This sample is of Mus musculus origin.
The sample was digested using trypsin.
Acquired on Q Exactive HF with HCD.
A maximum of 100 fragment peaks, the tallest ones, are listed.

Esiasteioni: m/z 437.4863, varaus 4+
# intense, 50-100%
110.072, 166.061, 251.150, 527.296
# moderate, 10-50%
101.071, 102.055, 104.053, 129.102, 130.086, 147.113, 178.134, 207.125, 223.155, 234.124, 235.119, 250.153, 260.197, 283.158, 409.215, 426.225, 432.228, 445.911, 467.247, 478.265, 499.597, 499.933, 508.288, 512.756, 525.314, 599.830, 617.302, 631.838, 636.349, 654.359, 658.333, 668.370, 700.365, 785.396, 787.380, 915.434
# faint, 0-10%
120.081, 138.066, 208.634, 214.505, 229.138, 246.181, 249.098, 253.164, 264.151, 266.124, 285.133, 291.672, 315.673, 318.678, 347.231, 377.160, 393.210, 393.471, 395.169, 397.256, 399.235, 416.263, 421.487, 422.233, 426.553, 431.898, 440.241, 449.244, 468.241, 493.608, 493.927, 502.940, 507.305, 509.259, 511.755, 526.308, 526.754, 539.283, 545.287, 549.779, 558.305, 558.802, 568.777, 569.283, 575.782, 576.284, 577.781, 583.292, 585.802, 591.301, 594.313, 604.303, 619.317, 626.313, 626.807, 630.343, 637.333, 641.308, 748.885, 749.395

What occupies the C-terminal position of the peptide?
Residue: lysine (K).

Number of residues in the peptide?
Its length is 14 residues.

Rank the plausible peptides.
1) LHPHFSRIM[+15.9949]HQTVK, 0.99

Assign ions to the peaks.
  101.071 immonium Q
  104.053 immonium M
  110.072 immonium H
  120.081 immonium F
  129.102 y1-18
  130.086 y1-17
  147.113 y1
  223.155 a2
  229.138 y4-18^2+
  246.181 y2
  251.150 b2
  347.231 y3
  409.215 y13^4+
  421.487 parent-64^4+
  467.247 y11^3+
  499.597 y12^3+
  499.933 y12^3+ M+1
  526.308 y9-64^2+
  545.287 y13^3+
  558.305 y9^2+
  558.802 y9^2+ M+1
  631.838 y10^2+
  668.370 y11-64^2+
  700.365 y11^2+
  748.885 y12^2+
Likely also present: LREQMEQHLK [z=3] - y2 260.197, y3 397.256, b3 399.235, y4 525.314, b4 527.296, y5 654.359, b5 658.333, y6 785.396, b6 787.380, b7 915.434